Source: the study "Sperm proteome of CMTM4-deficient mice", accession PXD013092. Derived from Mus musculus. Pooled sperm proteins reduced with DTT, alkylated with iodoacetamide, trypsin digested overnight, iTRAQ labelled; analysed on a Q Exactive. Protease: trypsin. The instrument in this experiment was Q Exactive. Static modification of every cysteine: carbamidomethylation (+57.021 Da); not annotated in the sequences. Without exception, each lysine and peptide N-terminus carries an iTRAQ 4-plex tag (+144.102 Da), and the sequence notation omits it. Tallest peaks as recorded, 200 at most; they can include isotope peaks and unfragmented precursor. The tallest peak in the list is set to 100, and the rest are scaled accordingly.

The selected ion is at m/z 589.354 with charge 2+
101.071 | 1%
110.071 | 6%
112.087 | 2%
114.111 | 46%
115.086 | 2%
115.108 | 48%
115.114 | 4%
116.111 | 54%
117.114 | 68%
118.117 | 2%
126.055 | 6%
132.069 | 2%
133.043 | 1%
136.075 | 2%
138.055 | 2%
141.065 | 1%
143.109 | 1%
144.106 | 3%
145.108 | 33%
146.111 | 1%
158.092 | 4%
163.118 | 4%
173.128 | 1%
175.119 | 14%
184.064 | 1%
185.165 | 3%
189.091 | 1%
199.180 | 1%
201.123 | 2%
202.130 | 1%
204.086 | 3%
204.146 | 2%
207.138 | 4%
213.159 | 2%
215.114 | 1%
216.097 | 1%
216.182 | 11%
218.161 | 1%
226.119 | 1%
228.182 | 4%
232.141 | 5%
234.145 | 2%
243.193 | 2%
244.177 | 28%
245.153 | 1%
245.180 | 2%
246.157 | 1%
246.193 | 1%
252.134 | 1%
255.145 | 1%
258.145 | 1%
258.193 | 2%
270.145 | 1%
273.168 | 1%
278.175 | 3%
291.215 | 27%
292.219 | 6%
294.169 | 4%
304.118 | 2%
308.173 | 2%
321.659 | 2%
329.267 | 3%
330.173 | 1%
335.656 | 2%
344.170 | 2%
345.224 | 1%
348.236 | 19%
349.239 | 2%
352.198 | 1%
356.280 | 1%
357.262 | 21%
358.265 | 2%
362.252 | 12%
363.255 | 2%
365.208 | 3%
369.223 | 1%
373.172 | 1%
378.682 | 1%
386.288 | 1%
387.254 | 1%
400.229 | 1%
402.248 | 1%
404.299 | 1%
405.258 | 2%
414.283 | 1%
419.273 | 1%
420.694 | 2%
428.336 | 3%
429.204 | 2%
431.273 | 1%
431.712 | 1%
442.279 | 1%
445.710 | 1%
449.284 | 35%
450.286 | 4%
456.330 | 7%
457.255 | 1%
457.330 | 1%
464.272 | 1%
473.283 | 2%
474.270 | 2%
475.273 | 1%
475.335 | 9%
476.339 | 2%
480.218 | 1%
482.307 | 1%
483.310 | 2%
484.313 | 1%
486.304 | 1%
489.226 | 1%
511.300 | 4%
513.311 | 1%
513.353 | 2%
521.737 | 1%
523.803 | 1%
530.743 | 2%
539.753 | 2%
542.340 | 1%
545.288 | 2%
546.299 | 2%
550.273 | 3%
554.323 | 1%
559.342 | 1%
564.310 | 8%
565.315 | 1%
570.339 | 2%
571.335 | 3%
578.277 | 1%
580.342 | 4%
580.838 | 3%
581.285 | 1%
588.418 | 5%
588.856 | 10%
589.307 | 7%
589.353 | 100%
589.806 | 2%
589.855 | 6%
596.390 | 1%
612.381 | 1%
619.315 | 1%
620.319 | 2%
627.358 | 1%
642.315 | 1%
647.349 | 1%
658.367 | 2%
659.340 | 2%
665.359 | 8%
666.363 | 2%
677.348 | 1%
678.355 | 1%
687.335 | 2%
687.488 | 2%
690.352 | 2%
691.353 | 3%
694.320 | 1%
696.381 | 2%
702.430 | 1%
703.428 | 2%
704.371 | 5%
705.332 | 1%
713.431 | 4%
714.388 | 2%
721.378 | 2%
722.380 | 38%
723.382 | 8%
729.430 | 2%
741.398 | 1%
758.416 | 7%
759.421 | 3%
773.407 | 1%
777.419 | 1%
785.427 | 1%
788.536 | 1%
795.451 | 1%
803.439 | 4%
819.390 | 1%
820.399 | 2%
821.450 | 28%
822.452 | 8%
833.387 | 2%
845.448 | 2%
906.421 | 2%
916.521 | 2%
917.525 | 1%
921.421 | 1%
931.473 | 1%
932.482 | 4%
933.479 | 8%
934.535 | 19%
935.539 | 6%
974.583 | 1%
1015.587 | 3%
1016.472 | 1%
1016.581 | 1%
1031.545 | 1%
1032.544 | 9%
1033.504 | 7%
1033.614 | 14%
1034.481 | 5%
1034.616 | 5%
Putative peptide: VIVGTDTGK
Match confidence: 0.99
Mods: only the fixed ones
Molecular formula: C46[13C]6H92N12[15N]2O16
Explained intensity: 66%
Bonds covered: 8 of 8
Protein match: Cilia- and flagella-associated protein 57 (Cfap57, Q9D180)
Position in protein: 211-219
Protein's organism: Mus musculus
Measured neutral mass: 1176.693 Da
Assigned peaks:
mz,ion
114.111,reporter
115.108,reporter
115.114,reporter
116.111,reporter
117.114,reporter
118.117,reporter iso1
145.108,cleaved tag
146.111,cleaved tag iso1
185.165,IV-CO internal
213.159,IV internal
216.182,a_1
244.177,b_1
245.180,b_1 iso1
258.145,VGT internal
291.215,y_1
292.219,y_1 iso1
329.267,a_2
348.236,y_2
349.239,y_2 iso1
357.262,b_2
358.265,b_2 iso1
373.172,VGTD internal
428.336,a_3
431.273,y_3-H2O
449.284,y_3
450.286,y_3 iso1
456.330,b_3
457.330,b_3 iso1
513.353,b_4
546.299,y_4-H2O
564.310,y_4
565.315,y_4 iso1
589.353,precursor++
589.855,precursor++ iso1
596.390,b_5-H2O
647.349,y_5-H2O
665.359,y_5
666.363,y_5 iso1
704.371,y_6-H2O
722.380,y_6
723.382,y_6 iso1
729.430,b_6
803.439,y_7-H2O
821.450,y_7
822.452,y_7 iso1
916.521,y_8-H2O
917.525,y_8-H2O iso1
934.535,y_8
935.539,y_8 iso1